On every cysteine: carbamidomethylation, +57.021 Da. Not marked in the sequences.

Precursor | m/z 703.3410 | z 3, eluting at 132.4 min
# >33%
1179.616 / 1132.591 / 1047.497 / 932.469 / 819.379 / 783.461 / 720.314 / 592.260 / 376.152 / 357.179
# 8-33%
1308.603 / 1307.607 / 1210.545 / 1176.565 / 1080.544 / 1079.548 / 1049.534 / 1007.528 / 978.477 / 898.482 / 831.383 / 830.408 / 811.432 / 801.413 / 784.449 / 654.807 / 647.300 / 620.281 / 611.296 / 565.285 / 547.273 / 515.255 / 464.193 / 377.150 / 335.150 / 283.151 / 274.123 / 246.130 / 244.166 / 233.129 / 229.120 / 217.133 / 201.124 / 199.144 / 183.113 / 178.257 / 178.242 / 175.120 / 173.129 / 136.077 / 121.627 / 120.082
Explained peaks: 120.082 = Imm-F, 136.077 = Imm-Y, 175.120 = y1, 201.124 = a2, 229.120 = b2, 335.150 = y2, 357.179 = b3, 376.152 = internal-PYD, 464.193 = y3, 515.255 = y8-H2O++, 592.260 = y4, 720.314 = y5, 801.413 = b7, 819.379 = y6, 898.482 = b8, 932.469 = y7, 1047.497 = y8, 1176.565 = b10, 1210.545 = y9, 1307.607 = y10, 1308.603 = y10 isotope
Candidate peptides:
  VEQLSPFPYDLVQQECR 0.99
Share of listed intensity explained: 52%
Cleavages seen: 12 of 16
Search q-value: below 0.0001
From protein: 2-oxoglutarate dehydrogenase, mitochondrial (ogdh-1, O61199)
Organism: Caenorhabditis elegans
Precursor neutral mass: 2107.001 Da

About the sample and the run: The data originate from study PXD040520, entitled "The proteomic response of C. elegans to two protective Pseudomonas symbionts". organism=Caenorhabditis elegans. Enzyme: trypsin. Fragmentation by HCD; spectra measured on Orbitrap Fusion Lumos.